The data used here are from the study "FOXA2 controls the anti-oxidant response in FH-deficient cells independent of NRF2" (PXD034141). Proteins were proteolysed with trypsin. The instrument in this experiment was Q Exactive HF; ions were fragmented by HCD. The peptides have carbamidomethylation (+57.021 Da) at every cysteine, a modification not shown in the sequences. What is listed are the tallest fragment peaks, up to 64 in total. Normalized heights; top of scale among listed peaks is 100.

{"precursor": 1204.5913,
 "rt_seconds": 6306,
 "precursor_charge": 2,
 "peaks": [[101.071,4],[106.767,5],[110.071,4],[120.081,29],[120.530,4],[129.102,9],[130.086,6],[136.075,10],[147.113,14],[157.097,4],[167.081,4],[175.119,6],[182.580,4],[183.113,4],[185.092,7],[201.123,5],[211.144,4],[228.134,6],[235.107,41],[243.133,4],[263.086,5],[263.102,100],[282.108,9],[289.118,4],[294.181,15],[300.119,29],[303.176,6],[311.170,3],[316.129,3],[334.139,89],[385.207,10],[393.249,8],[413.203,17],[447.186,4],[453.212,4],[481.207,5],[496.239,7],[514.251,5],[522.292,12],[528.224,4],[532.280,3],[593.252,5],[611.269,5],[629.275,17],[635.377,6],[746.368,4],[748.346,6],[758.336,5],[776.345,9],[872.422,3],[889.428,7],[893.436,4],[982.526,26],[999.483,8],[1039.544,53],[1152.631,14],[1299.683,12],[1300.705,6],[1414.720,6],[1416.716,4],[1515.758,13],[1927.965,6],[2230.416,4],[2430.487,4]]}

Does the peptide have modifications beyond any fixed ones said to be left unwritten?
Modifications to report: none.

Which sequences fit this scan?
DFAFPSDITDFLGPSYLEVFK [high, 99%]

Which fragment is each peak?
m/z 147.113: y1
m/z 294.181: y2
m/z 393.249: y3
m/z 522.292: y4
m/z 635.377: y5
m/z 982.526: y8
m/z 1039.544: y9
m/z 1152.631: y10
m/z 1414.720: y12
m/z 1515.758: y13
m/z 1927.965: y17
m/z 263.102: b2
m/z 334.139: b3
m/z 481.207: b4
m/z 129.102: y1-18
m/z 130.086: y1-17
m/z 316.129: b3-18
m/z 235.107: a2
m/z 453.212: a4
m/z 157.097: internal PS-28
m/z 167.081: internal PS-18
m/z 185.092: internal PS
m/z 243.133: internal LE
m/z 282.108: internal PSD-18
m/z 300.119: internal PSD
m/z 413.203: internal PSDI
m/z 447.186: internal FPSD
m/z 514.251: internal PSDIT
m/z 629.275: internal PSDITD
m/z 120.081: imm. F
m/z 136.075: imm. Y

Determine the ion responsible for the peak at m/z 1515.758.
Assignment for m/z 1515.758: y13, i.e. the last 13 residues (TDFLGPSYLEVFK), charge 1+.

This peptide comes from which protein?
Nucleolus and neural progenitor protein (Nepro, Q8R2U2), residues 219 to 239.

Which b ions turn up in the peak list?
b2, b3 and b4.

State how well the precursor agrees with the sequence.
The m/z should be 1204.5885 in theory, so the error is +2.4 ppm.